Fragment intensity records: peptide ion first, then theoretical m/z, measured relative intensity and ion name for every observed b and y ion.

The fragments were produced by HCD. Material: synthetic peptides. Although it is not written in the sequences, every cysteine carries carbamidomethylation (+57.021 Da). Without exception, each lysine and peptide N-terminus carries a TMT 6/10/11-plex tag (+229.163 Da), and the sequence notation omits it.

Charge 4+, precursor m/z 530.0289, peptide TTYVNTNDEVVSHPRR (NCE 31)
175.119 → 25 [y1]
376.220 → 8 [y6++]
425.754 → 25 [y7++]
432.266 → 33 [b2]
490.275 → 33 [y8++]
547.789 → 42 [y9++]
595.329 → 100 [b3]
604.810 → 42 [y10++]
655.334 → 42 [y11++]
694.397 → 42 [b4]
712.355 → 50 [y12++]
808.440 → 17 [b5]

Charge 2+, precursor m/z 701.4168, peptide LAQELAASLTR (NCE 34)
175.119 → 68 [y1]
276.167 → 10 [y2]
343.254 → 100 [b1]
389.251 → 6 [y3]
414.291 → 55 [b2]
476.283 → 9 [y4]
530.293 → 5 [y10++]
542.350 → 28 [b3]
547.320 → 17 [y5]
618.357 → 21 [y6]
671.393 → 70 [b4]
731.441 → 51 [y7]
784.477 → 37 [b5]
855.514 → 34 [b6]
860.484 → 22 [y8]
926.551 → 35 [b7]
988.542 → 40 [y9]
1013.583 → 30 [b8]
1059.579 → 99 [y10]
1126.667 → 6 [b9]
1227.715 → 15 [b10]

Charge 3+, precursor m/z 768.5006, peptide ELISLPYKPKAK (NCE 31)
359.213 → 31 [b1]
376.276 → 45 [y1]
447.313 → 11 [y2]
451.315 → 33 [y4++]
472.297 → 32 [b2]
585.381 → 35 [b3]
629.944 → 27 [y5++]
672.413 → 27 [b4]
701.939 → 69 [b8++]
760.002 → 100 [y7++]
785.497 → 44 [b5]
816.544 → 16 [y8++]
860.060 → 60 [y9++]
901.624 → 74 [y4]
916.602 → 49 [y10++]
929.094 → 12 [b10++]
964.613 → 10 [b11++]
973.144 → 30 [y11++]
1045.613 → 11 [b7]
1402.871 → 12 [b8]

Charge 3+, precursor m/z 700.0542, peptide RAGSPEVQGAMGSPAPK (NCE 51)
193.639 → 3 [b1++]
237.168 → 7 [y2++]
257.669 → 3 [b3++]
301.185 → 7 [b4++]
349.711 → 5 [b5++]
376.276 → 43 [y1]
386.271 → 11 [b1]
414.232 → 56 [b6++]
457.308 → 2 [b2]
463.766 → 9 [b7++]
473.328 → 100 [y2]
527.796 → 17 [b8++]
544.366 → 9 [y3]
591.825 → 2 [b10++]
601.362 → 5 [b4]
641.418 → 7 [y4]
698.415 → 3 [b5]
728.450 → 1 [y5]
827.457 → 41 [b6]
926.526 → 7 [b7]
1054.584 → 1 [b8]
1111.606 → 2 [b9]

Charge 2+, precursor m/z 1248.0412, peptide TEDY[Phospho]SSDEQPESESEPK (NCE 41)
331.218 → 15 [b1]
376.276 → 13 [y1]
460.260 → 13 [b2]
473.328 → 100 [y2]
575.287 → 44 [b3]
602.371 → 6 [y3]
689.403 → 10 [y4]
818.317 → 7 [b4]
818.446 → 3 [y5]
905.478 → 5 [y6]
1034.520 → 2 [y7]
1107.408 → 17 [b7]
1131.573 → 13 [y8]
1236.451 → 7 [b8]
1364.509 → 6 [b9]

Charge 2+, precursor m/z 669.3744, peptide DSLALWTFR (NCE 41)
175.119 → 51 [y1]
305.161 → 20 [y4++]
322.187 → 11 [y2]
345.197 → 28 [b1]
423.235 → 7 [y3]
432.229 → 25 [b2]
545.313 → 39 [b3]
609.314 → 8 [y4]
616.350 → 100 [b4]
722.398 → 6 [y5]
729.434 → 65 [b5]
793.436 → 9 [y6]
906.520 → 6 [y7]
915.514 → 7 [b6]
993.552 → 35 [y8]
1016.561 → 3 [b7]